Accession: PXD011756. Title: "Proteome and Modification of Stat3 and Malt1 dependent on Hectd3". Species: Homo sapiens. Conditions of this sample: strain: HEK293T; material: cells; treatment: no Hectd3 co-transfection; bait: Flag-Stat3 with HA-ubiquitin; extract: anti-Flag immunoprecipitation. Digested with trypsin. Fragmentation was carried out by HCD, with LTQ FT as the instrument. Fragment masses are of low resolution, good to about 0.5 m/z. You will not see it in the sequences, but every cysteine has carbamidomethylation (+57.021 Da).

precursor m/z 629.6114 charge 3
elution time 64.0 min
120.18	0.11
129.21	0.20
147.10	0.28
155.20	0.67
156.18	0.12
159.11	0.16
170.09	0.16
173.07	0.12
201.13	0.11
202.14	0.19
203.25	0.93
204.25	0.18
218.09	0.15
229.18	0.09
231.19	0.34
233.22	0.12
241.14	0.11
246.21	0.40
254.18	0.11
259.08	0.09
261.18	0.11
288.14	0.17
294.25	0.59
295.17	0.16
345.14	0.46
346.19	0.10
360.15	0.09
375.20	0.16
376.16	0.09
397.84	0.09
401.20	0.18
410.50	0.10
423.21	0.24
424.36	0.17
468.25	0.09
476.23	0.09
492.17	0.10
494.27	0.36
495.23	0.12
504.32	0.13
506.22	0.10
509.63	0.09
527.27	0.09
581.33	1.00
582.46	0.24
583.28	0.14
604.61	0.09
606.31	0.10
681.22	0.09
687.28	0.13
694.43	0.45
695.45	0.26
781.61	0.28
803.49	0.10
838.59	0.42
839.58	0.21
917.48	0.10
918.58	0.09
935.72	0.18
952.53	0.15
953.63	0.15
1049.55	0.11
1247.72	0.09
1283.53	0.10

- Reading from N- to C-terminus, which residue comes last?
  Lysine, written K.

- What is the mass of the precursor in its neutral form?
  The m/z less the proton mass (1.00728), all multiplied by 3, is 1885.812 Da.

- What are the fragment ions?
  147.10 is y1 +K | 294.25 is y2 +F | 423.21 is y3 +E | 494.27 is y4 +A | 581.33 is y5 +S | 694.43 is y6 +L | 781.61 is y7 +S | 838.59 is y8 +G | 952.53 is y9 +N | 231.19 is b2 +VM | 345.14 is b3 +N | 476.23 is b4 +M | 1049.55 is b9 | 129.21 is y1-H2O | 203.25 is a2 | 120.18 is F immonium | 495.23 is y4 isotope | 582.46 is y5 isotope | 695.45 is y6 isotope | 839.58 is y8 isotope

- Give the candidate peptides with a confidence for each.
  VMNMEESNNGSLSAEFK - 0.99

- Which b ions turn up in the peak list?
  b2, b3, b4 and b9.